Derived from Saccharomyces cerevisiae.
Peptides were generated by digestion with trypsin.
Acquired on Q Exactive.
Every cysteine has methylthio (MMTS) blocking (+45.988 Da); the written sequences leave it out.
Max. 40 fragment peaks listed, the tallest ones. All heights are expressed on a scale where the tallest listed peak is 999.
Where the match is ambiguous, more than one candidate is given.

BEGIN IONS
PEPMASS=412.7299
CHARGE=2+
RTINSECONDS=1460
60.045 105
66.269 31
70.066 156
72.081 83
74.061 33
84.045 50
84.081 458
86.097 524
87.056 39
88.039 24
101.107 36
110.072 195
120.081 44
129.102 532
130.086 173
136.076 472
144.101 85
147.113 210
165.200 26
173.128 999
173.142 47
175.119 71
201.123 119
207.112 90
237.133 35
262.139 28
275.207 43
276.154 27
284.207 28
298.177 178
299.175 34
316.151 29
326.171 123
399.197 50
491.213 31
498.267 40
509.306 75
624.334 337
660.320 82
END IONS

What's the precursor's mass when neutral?
Subtract 1.00728 from the m/z and multiply the result by 2: 823.445 Da.

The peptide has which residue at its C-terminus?
That is lysine (K).

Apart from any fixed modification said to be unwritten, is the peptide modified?
No reportable modification.

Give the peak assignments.
60.045,a1
84.081,Imm-K-NH3
86.097,Imm-L/I
88.039,Imm-D
101.107,Imm-K
129.102,y1-H2O
130.086,y1-NH3
136.076,Imm-Y
147.113,y1
173.128,a2
201.123,b2
275.207,y2
316.151,b3
509.306,y4
624.334,y5

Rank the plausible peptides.
SIDAYKK
Estimated confidence: fairly confident, 95%
Alternatives: none in contention

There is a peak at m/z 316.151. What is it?
The signal at m/z 316.151 corresponds to b3, namely the first 3 residues (SID), charge 1+.